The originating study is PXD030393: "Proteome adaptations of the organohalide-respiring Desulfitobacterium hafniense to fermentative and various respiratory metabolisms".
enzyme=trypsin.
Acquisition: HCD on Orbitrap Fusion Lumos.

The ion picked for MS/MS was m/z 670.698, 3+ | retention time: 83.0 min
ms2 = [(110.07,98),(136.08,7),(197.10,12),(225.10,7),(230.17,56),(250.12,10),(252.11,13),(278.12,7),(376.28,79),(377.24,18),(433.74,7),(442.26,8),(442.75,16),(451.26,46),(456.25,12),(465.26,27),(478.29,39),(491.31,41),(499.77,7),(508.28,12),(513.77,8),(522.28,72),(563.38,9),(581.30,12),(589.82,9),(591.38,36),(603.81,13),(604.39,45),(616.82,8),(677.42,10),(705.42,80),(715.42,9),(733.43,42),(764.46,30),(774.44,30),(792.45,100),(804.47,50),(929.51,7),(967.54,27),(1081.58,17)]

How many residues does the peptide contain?
13 residues.

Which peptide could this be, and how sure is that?
[TMT6plex]-FTINSHNYAELDK[TMT6plex] [secure, 99%]

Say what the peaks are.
{"Imm-H": 110.07, "Imm-Y": 136.08, "SH-CO internal": 197.10, "SH internal": 225.10, "tag ion": 230.17, "NY-CO internal": 250.12, "HN internal": 252.11, "NY internal": 278.12, "y1": 376.28, "b1": 377.24, "b6-H2O^2+": 456.25, "b6^2+": 465.26, "b2": 478.29, "y2": 491.31, "b7-NH3^2+": 513.77, "b7^2+": 522.28, "a3": 563.38, "b3": 591.38, "b8^2+": 603.81, "y3": 604.39, "a4": 677.42, "b4": 705.42, "y4-H2O": 715.42, "y4": 733.43, "a5": 764.46, "b5-H2O": 774.44, "b5": 792.45, "y5": 804.47, "b6": 929.51, "y6": 967.54, "y7": 1081.58}

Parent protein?
Mycofactocin maturase MftC (Dhaf_3352, B8G2M0), residues 181 to 193.